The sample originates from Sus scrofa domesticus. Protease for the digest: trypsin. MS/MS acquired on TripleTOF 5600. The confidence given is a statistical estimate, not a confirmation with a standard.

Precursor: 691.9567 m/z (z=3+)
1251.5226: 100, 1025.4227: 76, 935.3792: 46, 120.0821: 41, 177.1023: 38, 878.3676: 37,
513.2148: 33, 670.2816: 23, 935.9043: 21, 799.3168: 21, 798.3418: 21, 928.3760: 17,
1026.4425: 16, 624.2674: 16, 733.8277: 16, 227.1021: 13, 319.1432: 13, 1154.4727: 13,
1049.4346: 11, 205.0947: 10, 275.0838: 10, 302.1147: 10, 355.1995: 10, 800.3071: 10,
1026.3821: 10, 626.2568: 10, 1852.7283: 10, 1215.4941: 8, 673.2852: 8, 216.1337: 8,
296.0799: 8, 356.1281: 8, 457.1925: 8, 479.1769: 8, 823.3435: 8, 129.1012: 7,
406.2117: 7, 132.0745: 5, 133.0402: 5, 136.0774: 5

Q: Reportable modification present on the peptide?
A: Yes, this peptide carries carbamidomethylation on C4 and carbamidomethylation on C14.

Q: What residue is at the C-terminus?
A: That is lysine (K).

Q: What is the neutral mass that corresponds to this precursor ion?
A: M = (m/z − 1.00728) × 3 = 2072.848 Da.

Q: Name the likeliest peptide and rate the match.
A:
1. GFNC(+57.02)ESKPEPEETC(+57.02)FDK (confidence 0.99)

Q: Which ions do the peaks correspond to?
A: 120.0821 [immonium F] | 129.1012 [y1-18] | 177.1023 [a2] | 205.0947 [b2] | 216.1337 [internal SK] | 227.1021 [internal PE] | 302.1147 [b3-17] | 319.1432 [b3] | 355.1995 [internal KPE] | 457.1925 [internal PEET] | 479.1769 [b4] | 513.2148 [y8^2] | 626.2568 [y10^2] | 670.2816 [y5] | 733.8277 [y12^2] | 798.3418 [y13^2] | 799.3168 [y6] | 823.3435 [b7] | 878.3676 [y14^2] | 928.3760 [y7] | 935.3792 [y15^2] | 1025.4227 [y8] | 1049.4346 [b9] | 1154.4727 [y9] | 1251.5226 [y10] | 1852.7283 [y15-17]

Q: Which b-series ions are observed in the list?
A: b2, b3, b4, b7 and b9.

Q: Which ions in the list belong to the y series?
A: y5, y6, y7, y8, y9, y10, y12, y13, y14 and y15.

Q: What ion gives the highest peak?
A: The signal at m/z 1251.5226 is annotated y10: the last 10 residues (PEPEETCFDK), charge 1+.